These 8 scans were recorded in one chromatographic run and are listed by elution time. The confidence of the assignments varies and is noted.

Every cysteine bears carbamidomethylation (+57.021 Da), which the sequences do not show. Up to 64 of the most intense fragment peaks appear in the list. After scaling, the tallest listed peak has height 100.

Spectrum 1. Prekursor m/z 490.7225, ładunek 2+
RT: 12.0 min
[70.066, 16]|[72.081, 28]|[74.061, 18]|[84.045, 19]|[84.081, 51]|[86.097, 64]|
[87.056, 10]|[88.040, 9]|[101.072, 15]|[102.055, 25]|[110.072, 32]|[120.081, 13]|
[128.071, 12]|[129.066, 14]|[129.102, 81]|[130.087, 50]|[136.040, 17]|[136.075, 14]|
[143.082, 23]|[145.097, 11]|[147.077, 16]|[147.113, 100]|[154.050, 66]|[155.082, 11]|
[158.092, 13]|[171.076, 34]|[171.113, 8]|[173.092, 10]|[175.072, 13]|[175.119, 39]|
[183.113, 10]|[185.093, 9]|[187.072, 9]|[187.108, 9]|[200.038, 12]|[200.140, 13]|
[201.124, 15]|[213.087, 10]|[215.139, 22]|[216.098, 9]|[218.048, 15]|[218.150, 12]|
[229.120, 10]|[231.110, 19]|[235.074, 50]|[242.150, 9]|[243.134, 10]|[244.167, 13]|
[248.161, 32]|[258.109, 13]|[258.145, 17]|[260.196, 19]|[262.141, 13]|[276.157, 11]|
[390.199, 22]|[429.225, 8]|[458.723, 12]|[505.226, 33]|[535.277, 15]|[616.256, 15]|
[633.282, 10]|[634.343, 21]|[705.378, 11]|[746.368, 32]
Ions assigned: 147.113 is y1; 276.157 is y2; 390.199 is y4; 505.226 is y5; 633.282 is y6; 746.368 is y7; 235.074 is b2; 129.102 is y1-H2O; 130.087 is y1-NH3; 258.145 is y2-H2O; 616.256 is y6-NH3; 171.076 is b2-CH4SO; 458.723 is precursor-CH4SO++; 84.045 is imm(E-H2O); 84.081 is imm(K-NH3); 86.097 is imm(L/I); 101.072 is imm(Q); 102.055 is imm(E)
Putative peptide: SM[Oxidation]LQN[Deamidated]GGEK
P(correct): 99%
Other possibilities: none
Molecular formula: C38H65N11O17S
Monoisotopic mass: 979.4281 Da
Error: +2.4 ppm
Share of listed intensity explained: 47%
Measured neutral mass: 979.430 Da

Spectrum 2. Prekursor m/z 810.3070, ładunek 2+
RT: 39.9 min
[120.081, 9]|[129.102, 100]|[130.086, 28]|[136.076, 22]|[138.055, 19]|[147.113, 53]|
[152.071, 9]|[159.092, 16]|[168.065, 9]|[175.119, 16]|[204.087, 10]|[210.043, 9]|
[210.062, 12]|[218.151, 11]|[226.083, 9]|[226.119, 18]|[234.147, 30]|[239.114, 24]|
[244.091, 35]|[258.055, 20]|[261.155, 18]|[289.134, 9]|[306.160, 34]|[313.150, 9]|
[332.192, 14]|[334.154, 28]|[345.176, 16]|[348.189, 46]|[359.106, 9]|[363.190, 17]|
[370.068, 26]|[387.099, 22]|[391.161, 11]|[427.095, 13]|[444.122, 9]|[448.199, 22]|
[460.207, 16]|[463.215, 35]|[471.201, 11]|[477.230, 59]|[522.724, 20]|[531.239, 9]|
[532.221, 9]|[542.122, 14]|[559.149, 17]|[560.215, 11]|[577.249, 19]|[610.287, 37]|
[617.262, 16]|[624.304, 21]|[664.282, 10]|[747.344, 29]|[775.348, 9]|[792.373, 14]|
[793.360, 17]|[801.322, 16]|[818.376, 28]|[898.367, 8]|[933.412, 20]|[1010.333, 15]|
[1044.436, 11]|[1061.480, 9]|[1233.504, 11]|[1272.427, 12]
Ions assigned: 147.113 is y1; 261.155 is y2; 348.189 is y3; 463.215 is y4; 610.287 is y5; 747.344 is y6; 818.376 is y7; 933.412 is y8; 1061.480 is y9; 531.239 is y9++; 1233.504 is y11; 617.262 is y11++; 258.055 is b2; 387.099 is b3; 444.122 is b4; 559.149 is b5; 1010.333 is b9; 1272.427 is b11; 129.102 is y1-H2O; 130.086 is y1-NH3; 1044.436 is y9-NH3; 522.724 is y9-NH3++; 370.068 is b3-NH3; 427.095 is b4-NH3; 542.122 is b5-NH3; 359.106 is a3; 244.091 is internal-DQ; 471.201 is internal-DAHF; 120.081 is imm(F)
Putative peptide: CN[Ammonia-loss]EGDQDAHFDSNK
P(correct): 75%
Other possibilities: another sequence or form (confidence 25%)
Measured neutral mass: 1618.599 Da

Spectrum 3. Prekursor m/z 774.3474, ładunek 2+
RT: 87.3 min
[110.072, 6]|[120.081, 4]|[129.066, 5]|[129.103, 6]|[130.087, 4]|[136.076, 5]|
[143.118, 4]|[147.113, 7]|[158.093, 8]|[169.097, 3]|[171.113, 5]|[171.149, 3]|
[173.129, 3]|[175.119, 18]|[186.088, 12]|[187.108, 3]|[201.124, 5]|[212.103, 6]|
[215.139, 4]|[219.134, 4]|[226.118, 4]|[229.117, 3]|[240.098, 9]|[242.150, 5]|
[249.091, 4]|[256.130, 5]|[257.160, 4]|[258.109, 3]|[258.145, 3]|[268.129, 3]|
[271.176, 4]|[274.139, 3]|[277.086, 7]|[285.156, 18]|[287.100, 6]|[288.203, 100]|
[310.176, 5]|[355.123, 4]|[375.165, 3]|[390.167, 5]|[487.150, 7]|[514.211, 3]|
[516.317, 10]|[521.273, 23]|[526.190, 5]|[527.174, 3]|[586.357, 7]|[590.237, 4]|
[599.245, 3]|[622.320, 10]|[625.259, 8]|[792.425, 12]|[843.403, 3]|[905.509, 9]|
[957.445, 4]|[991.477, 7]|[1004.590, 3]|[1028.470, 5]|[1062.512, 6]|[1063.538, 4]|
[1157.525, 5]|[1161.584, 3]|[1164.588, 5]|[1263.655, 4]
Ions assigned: 175.119 is y1; 843.403 is y7; 957.445 is y8; 1028.470 is y9; 1157.525 is y10; 277.086 is b2; 390.167 is b3; 158.093 is y1-NH3; 249.091 is a2; 120.081 is imm(F); 136.076 is imm(Y)
Putative peptide: M[Oxidation]EIEANAAFESYR with an M+1 precursor
P(correct): 75%
Other possibilities: another sequence or form (confidence 25%)
Measured neutral mass: 1546.680 Da (M+1 peak)

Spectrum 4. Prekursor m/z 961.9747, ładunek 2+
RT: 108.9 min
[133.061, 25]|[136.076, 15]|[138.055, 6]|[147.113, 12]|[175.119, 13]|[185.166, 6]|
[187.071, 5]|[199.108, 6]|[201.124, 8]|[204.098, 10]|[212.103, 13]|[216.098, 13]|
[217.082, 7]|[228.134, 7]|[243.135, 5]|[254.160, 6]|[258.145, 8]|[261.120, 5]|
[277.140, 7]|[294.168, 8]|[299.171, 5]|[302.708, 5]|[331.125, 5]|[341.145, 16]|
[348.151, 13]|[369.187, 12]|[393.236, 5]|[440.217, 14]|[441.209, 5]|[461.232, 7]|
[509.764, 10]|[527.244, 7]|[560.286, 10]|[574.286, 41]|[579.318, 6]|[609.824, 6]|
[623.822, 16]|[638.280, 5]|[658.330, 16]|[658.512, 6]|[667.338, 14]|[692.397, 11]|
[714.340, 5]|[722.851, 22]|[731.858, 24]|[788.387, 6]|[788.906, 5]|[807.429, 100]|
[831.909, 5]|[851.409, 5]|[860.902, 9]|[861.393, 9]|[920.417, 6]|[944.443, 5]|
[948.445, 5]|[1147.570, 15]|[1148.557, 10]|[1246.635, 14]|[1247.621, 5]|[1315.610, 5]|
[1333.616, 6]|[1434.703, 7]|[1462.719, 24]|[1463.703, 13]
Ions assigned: 133.061 is y1; 204.098 is y2; 261.120 is y3; 348.151 is y4; 461.232 is y5; 294.168 is b2; 393.236 is b3; 579.318 is b4; 692.397 is b5; 807.429 is b6; 509.764 is b8++; 1147.570 is b9; 574.286 is b9++; 1246.635 is b10; 623.822 is b10++; 667.338 is b11++; 1462.719 is b12; 731.858 is b12++; 831.909 is b14++; 187.071 is y2-NH3; 331.125 is y4-NH3; 277.140 is b2-NH3; 658.330 is b11-H2O++; 722.851 is b12-H2O++; 201.124 is internal-IS; 212.103 is internal-PN; 216.098 is internal-SGA; 217.082 is internal-SE; 243.135 is internal-EI; 258.145 is internal-ISG; 341.145 is internal-PNE; 440.217 is internal-LDPN; 527.244 is internal-PNEVS
Putative peptide: HRVWLDPNEVSEISGAN
P(correct): 99%
Other possibilities: none
Molecular formula: C83H127N25O28
Monoisotopic mass: 1921.9282 Da
Error: +3.4 ppm
Share of listed intensity explained: 69%
Measured neutral mass: 1921.935 Da
Termini: one end was not made by the enzyme

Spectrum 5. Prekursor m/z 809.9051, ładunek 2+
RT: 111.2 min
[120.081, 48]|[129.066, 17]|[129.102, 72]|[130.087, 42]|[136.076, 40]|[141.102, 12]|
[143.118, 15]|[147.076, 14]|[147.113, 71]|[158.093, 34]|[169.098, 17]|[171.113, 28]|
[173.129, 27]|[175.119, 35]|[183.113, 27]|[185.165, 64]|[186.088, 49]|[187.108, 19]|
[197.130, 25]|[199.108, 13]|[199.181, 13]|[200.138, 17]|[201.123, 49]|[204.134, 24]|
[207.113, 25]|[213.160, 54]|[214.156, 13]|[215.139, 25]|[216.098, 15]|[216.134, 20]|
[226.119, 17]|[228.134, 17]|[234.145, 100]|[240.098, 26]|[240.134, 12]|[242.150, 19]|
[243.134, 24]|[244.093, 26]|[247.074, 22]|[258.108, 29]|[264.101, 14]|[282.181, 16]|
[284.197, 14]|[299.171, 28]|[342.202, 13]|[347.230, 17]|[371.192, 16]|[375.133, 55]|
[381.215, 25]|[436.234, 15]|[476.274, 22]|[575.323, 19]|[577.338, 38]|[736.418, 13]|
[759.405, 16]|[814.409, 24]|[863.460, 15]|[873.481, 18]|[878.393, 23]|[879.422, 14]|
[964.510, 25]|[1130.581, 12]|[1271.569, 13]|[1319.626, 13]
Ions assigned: 147.113 is y1; 234.145 is y2; 347.230 is y3; 476.274 is y4; 736.418 is y6; 873.481 is y7; 1130.581 is y9; 247.074 is b2; 375.133 is b3; 1271.569 is b10; 129.102 is y1-H2O; 130.087 is y1-NH3; 216.134 is y2-H2O; 371.192 is internal-QLE; 120.081 is imm(F)
Putative peptide: MDQLEQHFIELSK with an M+1 precursor
P(correct): 99%
Other possibilities: none
Molecular formula: C71H112N18O23S
Monoisotopic mass: 1616.7868 Da
Share of listed intensity explained: 32%
Measured neutral mass: 1617.796 Da (M+1 peak)

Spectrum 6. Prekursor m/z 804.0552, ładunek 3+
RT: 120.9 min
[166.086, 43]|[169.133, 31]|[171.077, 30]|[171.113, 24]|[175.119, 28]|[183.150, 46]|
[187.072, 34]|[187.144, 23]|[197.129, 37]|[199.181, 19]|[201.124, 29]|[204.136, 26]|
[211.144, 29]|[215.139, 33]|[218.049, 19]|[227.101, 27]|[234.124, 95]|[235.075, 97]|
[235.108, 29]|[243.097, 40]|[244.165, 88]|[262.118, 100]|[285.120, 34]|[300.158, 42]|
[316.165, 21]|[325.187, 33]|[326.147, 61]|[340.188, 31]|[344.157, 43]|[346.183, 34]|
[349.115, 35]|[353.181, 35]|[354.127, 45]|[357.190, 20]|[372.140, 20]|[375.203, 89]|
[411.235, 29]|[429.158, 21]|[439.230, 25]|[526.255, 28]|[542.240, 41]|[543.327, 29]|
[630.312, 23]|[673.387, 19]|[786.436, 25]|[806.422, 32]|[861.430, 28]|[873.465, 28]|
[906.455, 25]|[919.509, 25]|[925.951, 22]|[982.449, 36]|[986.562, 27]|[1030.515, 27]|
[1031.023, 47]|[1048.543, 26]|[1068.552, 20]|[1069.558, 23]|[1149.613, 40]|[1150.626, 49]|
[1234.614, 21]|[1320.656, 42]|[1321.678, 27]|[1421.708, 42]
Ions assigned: 806.422 is y6; 919.509 is y7; 1048.543 is y8; 1320.656 is y11; 1421.708 is y12; 1030.515 is y18++; 235.075 is b2; 349.115 is b3; 171.077 is b2-CH4SO; 285.120 is b3-CH4SO; 1031.023 is y18++ iso1
Putative peptide: SM[Oxidation]NPIEADITSGQELCTELRK with an M+2 precursor
P(correct): 90%
Other possibilities: none
Molecular formula: C98H166N28O38S2
Monoisotopic mass: 2407.1359 Da
Share of listed intensity explained: 19%
Measured neutral mass: 2409.144 Da (M+2 peak)

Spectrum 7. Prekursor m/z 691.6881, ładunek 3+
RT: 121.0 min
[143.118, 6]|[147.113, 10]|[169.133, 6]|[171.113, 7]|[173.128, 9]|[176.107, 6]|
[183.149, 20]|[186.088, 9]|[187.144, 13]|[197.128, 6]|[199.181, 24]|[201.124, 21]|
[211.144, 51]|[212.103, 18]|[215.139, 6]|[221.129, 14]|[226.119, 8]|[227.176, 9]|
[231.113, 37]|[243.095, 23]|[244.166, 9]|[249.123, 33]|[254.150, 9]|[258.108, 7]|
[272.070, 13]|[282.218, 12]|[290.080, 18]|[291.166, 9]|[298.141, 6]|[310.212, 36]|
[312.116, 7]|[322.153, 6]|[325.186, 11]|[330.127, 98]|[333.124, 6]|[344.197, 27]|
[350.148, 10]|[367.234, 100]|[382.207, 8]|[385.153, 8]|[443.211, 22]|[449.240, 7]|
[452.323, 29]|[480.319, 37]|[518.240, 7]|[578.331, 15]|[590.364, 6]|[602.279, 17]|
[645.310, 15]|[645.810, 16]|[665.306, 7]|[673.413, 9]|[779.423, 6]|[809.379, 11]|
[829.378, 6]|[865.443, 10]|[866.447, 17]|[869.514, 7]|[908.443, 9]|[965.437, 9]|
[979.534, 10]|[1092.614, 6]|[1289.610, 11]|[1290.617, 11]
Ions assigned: 147.113 is y1; 231.113 is y4++; 518.240 is y5; 665.306 is y6; 965.437 is y8; 1289.610 is y11; 645.310 is y11++; 227.176 is b2; 199.181 is a2; 645.810 is y11++ iso1; 1290.617 is y11 iso1
Putative peptide: LLGQAEGLPQVHYFGPCGK with an M+2 precursor
P(correct): 80%
Other possibilities: another sequence or form (confidence 20%)
Measured neutral mass: 2072.042 Da (M+2 peak)

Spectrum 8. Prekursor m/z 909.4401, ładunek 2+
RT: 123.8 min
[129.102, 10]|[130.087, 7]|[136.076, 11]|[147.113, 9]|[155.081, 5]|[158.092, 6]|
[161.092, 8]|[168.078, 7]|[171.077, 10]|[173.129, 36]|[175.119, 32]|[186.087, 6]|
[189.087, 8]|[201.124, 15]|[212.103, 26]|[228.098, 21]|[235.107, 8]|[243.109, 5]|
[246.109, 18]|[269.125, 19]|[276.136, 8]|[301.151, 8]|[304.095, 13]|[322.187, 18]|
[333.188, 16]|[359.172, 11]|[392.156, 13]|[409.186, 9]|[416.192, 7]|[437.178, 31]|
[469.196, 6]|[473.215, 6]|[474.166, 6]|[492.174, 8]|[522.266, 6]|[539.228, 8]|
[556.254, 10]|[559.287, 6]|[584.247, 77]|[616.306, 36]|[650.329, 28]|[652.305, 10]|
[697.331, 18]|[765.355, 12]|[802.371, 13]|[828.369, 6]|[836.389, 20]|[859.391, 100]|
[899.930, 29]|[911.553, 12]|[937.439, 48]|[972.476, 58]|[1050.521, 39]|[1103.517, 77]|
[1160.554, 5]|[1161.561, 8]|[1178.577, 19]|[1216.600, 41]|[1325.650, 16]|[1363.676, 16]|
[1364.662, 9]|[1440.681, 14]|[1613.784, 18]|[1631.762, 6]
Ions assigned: 175.119 is y1; 333.188 is y3; 559.287 is y5; 616.306 is y6; 802.371 is y8; 859.391 is y9; 972.476 is y10; 1103.517 is y11; 1216.600 is y12; 1363.676 is y13; 186.087 is b2; 243.109 is b3; 1613.784 is y16-H2O; 836.389 is y17-NH3++; 168.078 is b2-H2O; 437.178 is b5-NH3; 584.247 is b6-NH3; 697.331 is b7-NH3; 828.369 is b8-NH3; 158.092 is a2; 899.930 is precursor-H2O++; 155.081 is internal-GP; 212.103 is internal-PN; 269.125 is internal-GPN; 359.172 is internal-PNF; 416.192 is internal-GPNF
Putative peptide: QGGPNFLMIGGEGPESAR with an M+1 precursor
P(correct): 99%
Other possibilities: none
Molecular formula: C77H121N23O26S
Monoisotopic mass: 1815.8574 Da
Share of listed intensity explained: 58%
Measured neutral mass: 1816.866 Da (M+1 peak)

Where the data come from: Organisms in this study: Caenorhabditis elegans and Homo sapiens. The peptides result from digestion with trypsin. MS/MS on Q Exactive HF, fragmentation by HCD.